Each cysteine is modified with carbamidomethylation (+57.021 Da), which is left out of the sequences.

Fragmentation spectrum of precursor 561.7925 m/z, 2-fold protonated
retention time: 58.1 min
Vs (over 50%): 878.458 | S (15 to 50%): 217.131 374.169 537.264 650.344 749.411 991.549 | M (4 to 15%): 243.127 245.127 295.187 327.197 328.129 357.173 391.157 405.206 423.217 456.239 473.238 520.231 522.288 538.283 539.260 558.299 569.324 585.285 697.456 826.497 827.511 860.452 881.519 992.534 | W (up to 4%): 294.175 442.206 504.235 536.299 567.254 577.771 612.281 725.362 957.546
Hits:
1. MLEVLNEFK, 99%
Theoretical neutral mass: 1121.5791 Da
Mass error: -7.7 ppm
Share of listed intensity explained: 75%
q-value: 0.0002
Marked peaks:
294.18: y2
423.22: y3
537.26: y4
650.34: y5
749.41: y6
878.46: y7
991.55: y8
245.13: b2
374.17: b3
473.24: b4
405.21: y3-H2O
520.23: y4-NH3
860.45: y7-H2O
217.13: a2
327.20: internal-VLN
357.17: internal-LNE
391.16: internal-NEF
456.24: internal-EVLN

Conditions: Proteins were proteolysed with trypsin.